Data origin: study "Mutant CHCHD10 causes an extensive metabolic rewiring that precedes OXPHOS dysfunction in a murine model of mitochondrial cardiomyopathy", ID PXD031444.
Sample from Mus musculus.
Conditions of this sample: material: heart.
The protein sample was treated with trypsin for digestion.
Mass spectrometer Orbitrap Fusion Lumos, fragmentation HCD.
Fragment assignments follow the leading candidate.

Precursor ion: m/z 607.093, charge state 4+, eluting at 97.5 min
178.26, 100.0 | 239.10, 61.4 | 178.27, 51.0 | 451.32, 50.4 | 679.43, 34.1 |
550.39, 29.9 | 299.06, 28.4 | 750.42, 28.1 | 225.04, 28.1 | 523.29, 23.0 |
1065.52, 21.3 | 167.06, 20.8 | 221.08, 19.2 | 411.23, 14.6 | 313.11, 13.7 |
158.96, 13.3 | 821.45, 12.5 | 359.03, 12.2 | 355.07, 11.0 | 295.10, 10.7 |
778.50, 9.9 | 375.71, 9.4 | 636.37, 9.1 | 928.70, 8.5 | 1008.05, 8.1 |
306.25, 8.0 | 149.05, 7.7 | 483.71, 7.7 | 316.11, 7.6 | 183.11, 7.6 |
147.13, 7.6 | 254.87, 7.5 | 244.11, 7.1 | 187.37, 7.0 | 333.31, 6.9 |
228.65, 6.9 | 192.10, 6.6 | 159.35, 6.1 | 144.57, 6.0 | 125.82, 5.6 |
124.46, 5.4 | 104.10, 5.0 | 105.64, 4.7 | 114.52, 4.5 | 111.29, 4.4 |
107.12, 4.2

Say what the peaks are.
int. AED at 316.11, y1 at 451.32, b2 at 523.29, y2 at 550.39, b3 at 636.37, y3 at 679.43, b4 at 750.42, y4 at 778.50, b5 at 821.45, b7 at 1065.52

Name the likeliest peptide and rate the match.
[+304.2071]-MSINAEDVVVGDLVEVK[+304.2071], 0.99

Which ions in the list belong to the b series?
b2, b3, b4, b5 and b7.

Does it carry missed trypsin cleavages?
Zero.

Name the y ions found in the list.
y1, y2, y3 and y4.

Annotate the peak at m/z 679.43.
m/z 679.43: y3, the last 3 residues (EVK), charge 1+.